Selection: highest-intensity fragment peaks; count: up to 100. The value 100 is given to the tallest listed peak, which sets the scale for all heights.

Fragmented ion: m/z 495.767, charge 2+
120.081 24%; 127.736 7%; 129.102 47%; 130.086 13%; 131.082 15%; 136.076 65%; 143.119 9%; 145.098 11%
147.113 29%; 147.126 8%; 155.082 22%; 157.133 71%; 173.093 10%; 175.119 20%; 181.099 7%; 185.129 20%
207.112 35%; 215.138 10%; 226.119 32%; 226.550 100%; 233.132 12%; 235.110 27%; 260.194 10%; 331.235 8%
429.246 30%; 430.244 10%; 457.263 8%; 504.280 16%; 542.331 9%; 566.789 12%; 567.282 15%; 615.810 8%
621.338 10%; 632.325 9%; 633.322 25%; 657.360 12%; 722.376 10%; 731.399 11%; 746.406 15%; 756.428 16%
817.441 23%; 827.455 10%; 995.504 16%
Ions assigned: 147.11 (y1), 429.25 (y4), 542.33 (y5), 657.36 (y6), 756.43 (y7), 827.46 (y8), 235.11 (b2), 129.10 (y1-H2O), 130.09 (y1-NH3), 207.11 (a2), 136.08 (Imm-Y)
Sequences that fit:
1) YAVDLPQGK - 99%
Elemental formula: C45H71N11O14 | Calculated mass: 989.5182 Da | Intensity explained: 34% | Cleavages seen: 6 of 8 | Protein match: Homoaconitase, mitochondrial (FOMPIDRAFT_1024945, S8FGY8) | Protein positions: 40-48 | Observed mass: 989.519 Da | Residues whose order the peaks leave open: P6-G8
Probable second peptide in the scan: ATALESLER/2 at m/z 495.27, with 173.09 (b2), 175.12 (y1), 504.28 (y4), 633.32 (y5), 746.41 (y6), 817.44 (y7)

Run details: This sample is of Fomitopsis pinicola origin. Shotgun proteomics compared the brown-rot fungus Fomitopsis pinicola grown in solid-state culture on pine wood under normoxia (air) and anoxia (nitrogen). The aim was to characterise the molecular changes, including wood-degrading enzymes, induced by each atmosphere. The peptides result from digestion with trypsin. MS used: Orbitrap Exploris 480.